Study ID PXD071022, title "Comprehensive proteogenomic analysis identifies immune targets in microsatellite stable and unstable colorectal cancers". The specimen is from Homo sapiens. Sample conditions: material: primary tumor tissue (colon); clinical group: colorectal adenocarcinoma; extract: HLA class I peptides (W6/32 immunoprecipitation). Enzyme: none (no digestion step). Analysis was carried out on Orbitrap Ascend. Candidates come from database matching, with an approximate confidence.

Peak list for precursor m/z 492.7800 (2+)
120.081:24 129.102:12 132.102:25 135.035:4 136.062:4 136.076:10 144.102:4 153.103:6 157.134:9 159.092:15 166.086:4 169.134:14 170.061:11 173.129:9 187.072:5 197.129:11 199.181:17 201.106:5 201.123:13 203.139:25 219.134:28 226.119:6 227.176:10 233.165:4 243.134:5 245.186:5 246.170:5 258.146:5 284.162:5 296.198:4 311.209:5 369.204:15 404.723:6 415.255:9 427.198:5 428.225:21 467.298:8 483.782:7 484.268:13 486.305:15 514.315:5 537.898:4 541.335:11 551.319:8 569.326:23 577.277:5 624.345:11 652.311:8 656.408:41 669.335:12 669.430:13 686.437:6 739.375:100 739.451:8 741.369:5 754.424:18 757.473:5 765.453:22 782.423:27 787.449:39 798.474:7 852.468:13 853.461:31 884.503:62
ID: WEKPGAIAL
Reliability: 99%
Close rivals: nothing close
Elemental formula: C47H73N11O12
Calculated mass: 983.5440 Da
Bonds covered: 6 of 8
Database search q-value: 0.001
Species: Homo sapiens
Order taken from the database: P4-A6
Annotated peaks:
132.102,y1
159.092,immonium W
203.139,y2
226.119,PGA internal
427.198,b3-NH3
484.268,parent-NH3++
541.335,y6
652.311,b6-NH3
669.335,b6
669.430,y7
754.424,a7
782.423,b7
798.474,y8
853.461,b8